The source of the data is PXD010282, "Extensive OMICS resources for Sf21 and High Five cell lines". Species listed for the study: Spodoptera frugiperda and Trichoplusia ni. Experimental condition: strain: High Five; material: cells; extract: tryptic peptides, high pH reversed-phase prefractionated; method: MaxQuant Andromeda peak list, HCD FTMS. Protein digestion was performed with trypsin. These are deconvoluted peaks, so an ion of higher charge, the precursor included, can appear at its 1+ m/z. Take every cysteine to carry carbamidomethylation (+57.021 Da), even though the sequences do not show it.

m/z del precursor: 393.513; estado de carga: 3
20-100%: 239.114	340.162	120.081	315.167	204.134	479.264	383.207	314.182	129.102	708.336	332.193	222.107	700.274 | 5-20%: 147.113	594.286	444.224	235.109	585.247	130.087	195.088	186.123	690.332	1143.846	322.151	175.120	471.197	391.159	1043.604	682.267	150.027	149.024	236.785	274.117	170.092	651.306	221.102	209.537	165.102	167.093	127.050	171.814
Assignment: THTMGGDFQGK
Posterior probability: 99%
Could also be: none in contention
PTMs: none; Bonds covered: 9 of 10; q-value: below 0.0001; Measured neutral mass: 1177.517 Da
Labelled peaks: y1 at 147.113 | y2 at 204.134 | y3 at 332.193 | y4 at 479.264 | y5 at 594.286 | y6 at 651.306 | y7 at 708.336 | b2 at 239.114 | b3 at 340.162 | b4 at 471.197 | b6 at 585.247 | b7 at 700.274 | y1-18 at 129.102 | y1-17 at 130.087 | y2-18 at 186.123 | y3-18 at 314.182 | y3-17 at 315.167 | y7-18 at 690.332 | b2-18 at 221.102 | b3-18 at 322.151 | b7-18 at 682.267 | int DFQ at 391.159 | imm. F at 120.081